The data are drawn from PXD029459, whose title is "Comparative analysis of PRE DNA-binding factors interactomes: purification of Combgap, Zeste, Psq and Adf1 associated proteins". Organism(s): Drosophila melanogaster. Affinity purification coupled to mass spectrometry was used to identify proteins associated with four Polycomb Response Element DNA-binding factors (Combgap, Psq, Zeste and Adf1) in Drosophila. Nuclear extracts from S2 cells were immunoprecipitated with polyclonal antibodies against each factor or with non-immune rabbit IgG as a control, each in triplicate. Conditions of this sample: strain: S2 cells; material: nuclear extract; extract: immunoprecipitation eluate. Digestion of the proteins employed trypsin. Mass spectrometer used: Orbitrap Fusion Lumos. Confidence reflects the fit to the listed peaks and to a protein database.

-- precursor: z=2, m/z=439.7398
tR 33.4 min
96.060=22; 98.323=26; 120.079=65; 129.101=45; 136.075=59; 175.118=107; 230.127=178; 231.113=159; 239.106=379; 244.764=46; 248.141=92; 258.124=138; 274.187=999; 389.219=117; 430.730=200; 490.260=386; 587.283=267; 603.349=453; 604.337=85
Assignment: QFLTDVR
Estimated probability: 0.99
Other possibilities: none close
Mods: none
Chemical formula: C39H63N11O12
Calculated monoisotopic mass: 877.4658 Da
Explained intensity: 74%
Bonds covered: 5 of 6
Protein: Cytosolic Fe-S cluster assembly factor Nubp2 homolog (Nubp2, Q9VPD2)
Measured neutral mass: 877.465 Da
Order not shown by the fragments: Q1-F2
What each peak is:
  120.079 F immonium
  175.118 y1
  248.141 a2
  258.124 b2-H2O
  274.187 y2
  389.219 b3
  430.730 precursor-H2O^2
  490.260 b4
  587.283 b5-H2O
  603.349 y5